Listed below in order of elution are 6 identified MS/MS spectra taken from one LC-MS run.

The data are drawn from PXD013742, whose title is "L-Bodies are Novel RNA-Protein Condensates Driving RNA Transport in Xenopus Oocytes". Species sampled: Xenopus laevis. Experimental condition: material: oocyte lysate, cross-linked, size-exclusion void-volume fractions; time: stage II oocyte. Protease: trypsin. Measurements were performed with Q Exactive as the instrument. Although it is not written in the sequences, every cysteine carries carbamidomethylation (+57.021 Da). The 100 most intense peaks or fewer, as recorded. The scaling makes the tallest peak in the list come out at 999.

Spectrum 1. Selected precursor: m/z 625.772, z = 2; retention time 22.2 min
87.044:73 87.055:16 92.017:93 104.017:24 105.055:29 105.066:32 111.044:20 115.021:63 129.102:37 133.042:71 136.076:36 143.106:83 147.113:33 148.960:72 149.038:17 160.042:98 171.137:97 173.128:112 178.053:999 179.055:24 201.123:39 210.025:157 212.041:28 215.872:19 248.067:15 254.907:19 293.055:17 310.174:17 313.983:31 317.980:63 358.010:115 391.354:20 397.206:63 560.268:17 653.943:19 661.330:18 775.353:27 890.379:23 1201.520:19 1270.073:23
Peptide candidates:
#1 LSCDNTYSYK - good
Theoretical neutral mass: 1249.5285 Da
Intensity explained: 18%
Observed mass: 1249.529 Da
Labelled peaks: 173.13 -> a2; 133.04 -> immonium C(cam); 397.21 -> y3; 201.12 -> b2; 129.10 -> y1-H2O; 136.08 -> immonium Y; 147.11 -> y1; 775.35 -> y6; 890.38 -> y7; 661.33 -> y5; 560.27 -> y4; 310.17 -> y2; 87.06 -> immonium N

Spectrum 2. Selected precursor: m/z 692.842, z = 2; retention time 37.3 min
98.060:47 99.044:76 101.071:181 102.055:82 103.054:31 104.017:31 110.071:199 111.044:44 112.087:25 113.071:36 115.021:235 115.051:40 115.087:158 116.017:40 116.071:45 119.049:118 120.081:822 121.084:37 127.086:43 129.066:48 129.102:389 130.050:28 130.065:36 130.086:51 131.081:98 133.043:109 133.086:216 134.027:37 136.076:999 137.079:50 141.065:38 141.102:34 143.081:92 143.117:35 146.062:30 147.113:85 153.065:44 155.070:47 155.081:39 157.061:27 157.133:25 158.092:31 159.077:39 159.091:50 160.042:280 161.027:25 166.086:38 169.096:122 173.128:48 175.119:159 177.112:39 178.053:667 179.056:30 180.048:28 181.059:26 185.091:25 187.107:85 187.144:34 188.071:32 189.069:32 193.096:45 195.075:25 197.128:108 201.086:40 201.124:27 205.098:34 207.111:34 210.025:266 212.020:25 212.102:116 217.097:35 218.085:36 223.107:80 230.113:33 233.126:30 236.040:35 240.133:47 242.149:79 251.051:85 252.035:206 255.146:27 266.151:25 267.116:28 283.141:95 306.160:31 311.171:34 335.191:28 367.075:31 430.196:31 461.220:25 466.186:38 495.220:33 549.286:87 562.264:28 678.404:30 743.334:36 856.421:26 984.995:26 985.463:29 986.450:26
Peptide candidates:
#1 AAVSAELTFCTSK - firm
Theoretical neutral mass: 1383.6704 Da
Intensity explained: 24%
Observed mass: 1383.669 Da
Labelled peaks: 120.08 -> immonium F; 129.10 -> y1-H2O; 115.09 -> a2; 133.04 -> immonium C(cam); 143.08 -> b2; 147.11 -> y1; 102.06 -> immonium E; 242.15 -> b3; 130.09 -> y1-NH3; 121.08 -> immonium F isotope; 743.33 -> y6; 311.17 -> b4-H2O; 495.22 -> y4; 985.46 -> y8; 335.19 -> y3; 856.42 -> y7

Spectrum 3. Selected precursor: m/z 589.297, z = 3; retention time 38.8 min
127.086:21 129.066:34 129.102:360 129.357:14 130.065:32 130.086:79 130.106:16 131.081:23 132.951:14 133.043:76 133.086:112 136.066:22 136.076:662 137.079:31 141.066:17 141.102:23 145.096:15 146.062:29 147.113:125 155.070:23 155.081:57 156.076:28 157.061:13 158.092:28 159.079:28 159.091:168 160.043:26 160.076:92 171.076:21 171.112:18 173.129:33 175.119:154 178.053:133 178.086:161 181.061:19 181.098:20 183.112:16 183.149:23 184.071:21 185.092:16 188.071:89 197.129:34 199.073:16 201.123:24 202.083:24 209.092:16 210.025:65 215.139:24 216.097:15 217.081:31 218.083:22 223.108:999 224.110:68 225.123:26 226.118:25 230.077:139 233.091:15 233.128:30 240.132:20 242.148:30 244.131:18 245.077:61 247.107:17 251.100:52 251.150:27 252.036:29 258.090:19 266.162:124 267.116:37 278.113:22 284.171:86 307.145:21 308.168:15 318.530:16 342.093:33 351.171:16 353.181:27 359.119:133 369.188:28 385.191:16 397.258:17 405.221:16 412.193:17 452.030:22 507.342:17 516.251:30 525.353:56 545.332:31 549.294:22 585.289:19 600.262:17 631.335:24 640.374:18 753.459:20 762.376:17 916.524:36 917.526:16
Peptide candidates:
#1 SYNDELQYLDKIHK - firm
Theoretical neutral mass: 1764.8683 Da
Intensity explained: 51%
Observed mass: 1764.869 Da
Labelled peaks: 223.11 -> a2; 136.08 -> immonium Y; 129.10 -> y1-H2O; 359.12 -> internal NDE; 147.11 -> y1; 266.16 -> y2-H2O; 284.17 -> y2; 130.09 -> y1-NH3; 224.11 -> a2 isotope; 525.35 -> y4; 251.10 -> b2; 916.52 -> y7; 137.08 -> immonium Y isotope; 753.46 -> y6; 640.37 -> y5; 397.26 -> y3; 507.34 -> y4-H2O; 917.53 -> y7 isotope; 233.09 -> b2-H2O

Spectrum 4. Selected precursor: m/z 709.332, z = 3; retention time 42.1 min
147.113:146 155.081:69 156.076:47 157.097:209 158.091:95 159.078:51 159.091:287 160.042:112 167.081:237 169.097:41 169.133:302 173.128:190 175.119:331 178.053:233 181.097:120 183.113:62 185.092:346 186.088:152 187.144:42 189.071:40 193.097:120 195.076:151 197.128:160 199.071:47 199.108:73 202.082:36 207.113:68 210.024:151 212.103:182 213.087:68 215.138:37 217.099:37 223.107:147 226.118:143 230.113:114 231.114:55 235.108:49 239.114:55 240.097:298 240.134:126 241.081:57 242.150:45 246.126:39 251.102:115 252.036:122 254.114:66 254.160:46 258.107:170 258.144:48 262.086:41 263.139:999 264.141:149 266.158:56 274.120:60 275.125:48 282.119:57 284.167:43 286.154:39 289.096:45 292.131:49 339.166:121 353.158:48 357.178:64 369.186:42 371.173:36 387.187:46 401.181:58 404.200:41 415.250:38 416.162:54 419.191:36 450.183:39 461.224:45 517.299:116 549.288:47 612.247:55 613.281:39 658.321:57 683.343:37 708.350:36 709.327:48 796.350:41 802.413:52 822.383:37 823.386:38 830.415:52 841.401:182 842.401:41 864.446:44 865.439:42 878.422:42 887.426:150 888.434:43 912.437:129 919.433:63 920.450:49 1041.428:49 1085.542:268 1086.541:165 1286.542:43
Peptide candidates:
#1 QEVPSWLENMAYEQHHK - firm
Theoretical neutral mass: 2124.9687 Da
Intensity explained: 18%
Observed mass: 2124.974 Da
Labelled peaks: 240.10 -> b2-H2O; 159.09 -> immonium W; 841.40 -> y6; 258.11 -> b2; 147.11 -> y1; 912.44 -> y7; 339.17 -> b3-H2O; 230.11 -> a2; 357.18 -> b3; 241.08 -> b2-NH3; 709.33 -> prec 3+; 549.29 -> y4; 284.17 -> y2; 1286.54 -> y10; 842.40 -> y6 isotope; 404.20 -> y3-NH3; 823.39 -> b7-NH3

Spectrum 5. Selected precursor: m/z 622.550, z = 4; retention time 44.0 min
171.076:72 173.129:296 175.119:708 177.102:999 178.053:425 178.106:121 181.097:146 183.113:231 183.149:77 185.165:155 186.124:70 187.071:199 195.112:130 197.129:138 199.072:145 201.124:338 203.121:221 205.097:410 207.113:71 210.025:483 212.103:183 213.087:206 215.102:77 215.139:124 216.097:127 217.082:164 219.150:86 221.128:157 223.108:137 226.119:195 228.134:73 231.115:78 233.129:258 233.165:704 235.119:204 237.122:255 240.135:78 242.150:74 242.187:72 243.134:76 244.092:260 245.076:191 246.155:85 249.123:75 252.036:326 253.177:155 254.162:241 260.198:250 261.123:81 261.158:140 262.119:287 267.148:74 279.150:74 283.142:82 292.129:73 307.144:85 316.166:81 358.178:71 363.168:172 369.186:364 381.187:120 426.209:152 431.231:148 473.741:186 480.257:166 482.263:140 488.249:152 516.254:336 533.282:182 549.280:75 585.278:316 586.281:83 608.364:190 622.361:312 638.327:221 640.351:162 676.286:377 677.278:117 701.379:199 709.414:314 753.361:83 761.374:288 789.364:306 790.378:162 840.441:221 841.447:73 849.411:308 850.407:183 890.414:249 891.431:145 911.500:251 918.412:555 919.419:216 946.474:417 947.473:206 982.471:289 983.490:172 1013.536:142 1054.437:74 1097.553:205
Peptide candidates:
#1 GFGFVTYSSTDEVDAAMTARPHK - good
Theoretical neutral mass: 2486.1536 Da
Intensity explained: 13%
Observed mass: 2486.171 Da
Labelled peaks: 177.10 -> a2; 205.10 -> b2; 709.41 -> y6; 262.12 -> b3; 1097.55 -> y10; 608.36 -> y5; 178.11 -> a2 isotope; 549.28 -> y10 2+; 267.15 -> y2-NH3

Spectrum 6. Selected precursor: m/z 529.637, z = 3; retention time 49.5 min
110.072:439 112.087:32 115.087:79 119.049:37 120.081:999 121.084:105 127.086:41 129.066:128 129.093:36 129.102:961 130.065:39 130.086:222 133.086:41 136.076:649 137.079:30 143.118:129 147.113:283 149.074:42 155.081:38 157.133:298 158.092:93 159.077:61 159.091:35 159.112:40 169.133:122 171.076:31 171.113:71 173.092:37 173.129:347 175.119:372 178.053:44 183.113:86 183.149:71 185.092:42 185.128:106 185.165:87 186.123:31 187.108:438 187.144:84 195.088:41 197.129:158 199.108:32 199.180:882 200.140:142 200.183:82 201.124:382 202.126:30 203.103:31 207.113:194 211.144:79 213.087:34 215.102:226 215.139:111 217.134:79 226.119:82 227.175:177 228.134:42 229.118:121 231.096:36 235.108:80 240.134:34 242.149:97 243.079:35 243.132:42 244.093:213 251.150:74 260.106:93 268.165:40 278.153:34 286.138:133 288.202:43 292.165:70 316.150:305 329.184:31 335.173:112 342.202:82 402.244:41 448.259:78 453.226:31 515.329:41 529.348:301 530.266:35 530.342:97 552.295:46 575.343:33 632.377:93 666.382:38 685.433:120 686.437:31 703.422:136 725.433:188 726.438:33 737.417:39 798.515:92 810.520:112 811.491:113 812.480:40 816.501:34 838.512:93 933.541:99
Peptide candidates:
#1 LIDVAYTPFHAVLK - good
Theoretical neutral mass: 1585.8868 Da
Intensity explained: 40%
Observed mass: 1585.889 Da
Labelled peaks: 120.08 -> immonium F; 129.10 -> y1-H2O; 199.18 -> a2; 136.08 -> immonium Y; 110.07 -> immonium H; 147.11 -> y1; 130.09 -> y1-NH3; 227.18 -> b2; 286.14 -> internal DVA; 811.49 -> y7; 121.08 -> immonium F isotope; 342.20 -> b3; 200.18 -> a2 isotope; 448.26 -> y8-NH3 2+; 552.30 -> internal PFHAV; 737.42 -> y13 2+; 453.23 -> internal PFHA; 137.08 -> immonium Y isotope